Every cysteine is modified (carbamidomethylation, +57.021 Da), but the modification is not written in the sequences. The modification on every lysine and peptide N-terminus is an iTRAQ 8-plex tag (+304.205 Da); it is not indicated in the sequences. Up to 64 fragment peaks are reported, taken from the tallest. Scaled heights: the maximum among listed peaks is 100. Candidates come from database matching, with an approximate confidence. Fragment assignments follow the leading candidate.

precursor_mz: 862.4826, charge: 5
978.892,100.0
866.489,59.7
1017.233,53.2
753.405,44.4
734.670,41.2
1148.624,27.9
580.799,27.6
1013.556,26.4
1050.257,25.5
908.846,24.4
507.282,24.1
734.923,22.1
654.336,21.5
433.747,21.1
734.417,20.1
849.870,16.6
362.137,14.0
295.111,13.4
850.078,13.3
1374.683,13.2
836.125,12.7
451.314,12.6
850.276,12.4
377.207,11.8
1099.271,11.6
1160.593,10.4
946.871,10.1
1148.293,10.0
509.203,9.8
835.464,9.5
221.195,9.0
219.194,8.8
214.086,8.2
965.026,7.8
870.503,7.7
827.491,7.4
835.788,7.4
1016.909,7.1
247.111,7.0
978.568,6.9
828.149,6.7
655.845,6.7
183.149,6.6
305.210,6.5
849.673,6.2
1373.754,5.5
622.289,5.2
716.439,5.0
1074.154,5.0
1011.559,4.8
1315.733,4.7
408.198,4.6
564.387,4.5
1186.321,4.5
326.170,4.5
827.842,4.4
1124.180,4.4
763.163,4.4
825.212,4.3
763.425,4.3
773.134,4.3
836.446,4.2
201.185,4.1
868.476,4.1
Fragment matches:
y1 +K 451.314
y10++ 1074.154
y10+++ 716.439
y12+++ +AV 773.134
y13+++ +Y 827.491
y14+++ +E 870.503
y15+++ +D 908.846
y17+++ +PI 978.892
y18+++ +D 1017.233
y19+++ +V 1050.257
y20+++ +M(ox) 1099.271
y21+++ +F 1148.293
b3 +GYE 654.336
b4 +V 753.405
b5 +L 866.489
b6 +F 1013.556
b7 +M(ox) 1160.593
b9 +VD 1374.683
b2-H2O 507.282
prec-CH4SO^5 849.673
internal M(ox)V 247.111
internal FM(ox) 295.111
internal DPI 326.170
internal M(ox)VD 362.137
internal FM(ox)VD 509.203
tag ion 305.210
prec-CH4SO^5 isotope 849.870
prec-CH4SO^5 2nd isotope 850.078
prec-CH4SO^5 3rd isotope 850.276
y21+++ isotope 1148.624
ID: GYEVLFM(ox)VDPIDEYAVQQLKEFEGKK [99%]
Modified residues: oxidation on M7
Chemical formula: C170[13C]28H311N43[15N]4O56S
Calculated monoisotopic mass: 4307.3474 Da
Mass error: +6.8 ppm
Share of listed intensity explained: 65%
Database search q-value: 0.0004
Source protein: Heat shock protein 90 (Q5DK78)
Species: Phaeodactylum tricornutum
Observed mass: 4307.377 Da
Stretches of unproven order: G1-E3, P10-I11, A15-V16, Q17-K25

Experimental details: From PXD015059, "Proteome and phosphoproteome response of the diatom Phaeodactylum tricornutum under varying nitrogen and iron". Organism of origin: Phaeodactylum tricornutum. The sample: material: cells. Digestion protease: trypsin. What were the spectra measured on? LTQ Orbitrap Velos.